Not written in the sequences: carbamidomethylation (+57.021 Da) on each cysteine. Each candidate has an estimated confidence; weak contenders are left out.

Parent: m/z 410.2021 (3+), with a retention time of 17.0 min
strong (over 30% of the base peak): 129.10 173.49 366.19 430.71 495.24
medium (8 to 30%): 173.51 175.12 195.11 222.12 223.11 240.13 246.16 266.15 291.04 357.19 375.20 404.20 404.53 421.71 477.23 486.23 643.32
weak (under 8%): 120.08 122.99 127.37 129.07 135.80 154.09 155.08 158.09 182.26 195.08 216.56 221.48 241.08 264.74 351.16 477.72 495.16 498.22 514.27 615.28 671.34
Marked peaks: 158.09 is y(1)-NH3 | 175.12 is y(1) | 222.12 is b(2)-H2O | 223.11 is b(2)-NH3 | 240.13 is b(2) | 246.16 is y(2) | 266.15 is y(4)++ | 351.16 is b(3)-H2O | 357.19 is y(3)-H2O | 366.19 is y(6)++ | 375.20 is y(3) | 404.20 is precursor-H2O+++ | 404.53 is precursor-H2O+++ isotope | 421.71 is y(7)-H2O++ | 430.71 is y(7)++ | 486.23 is y(8)-H2O++ | 495.24 is y(8)++ | 498.22 is b(4) | 514.27 is y(4)-NH3 | 643.32 is y(5)-NH3
Matches: {"[Gln->pyro-Glu]-QKEEAEREAR": 0.99}
PTMs: cyclisation to pyroglutamate on the N-terminus; Theoretical neutral mass: 1227.5844 Da; Bond coverage: 7 of 9; Protein: Plectin (Plec, Q9QXS1); Order not shown by the fragments: Q1-K2, A5-E6

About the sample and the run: Biological source: Mus musculus. enzyme=trypsin. For these measurements the instrument was Orbitrap Fusion Lumos and fragmentation was done by HCD.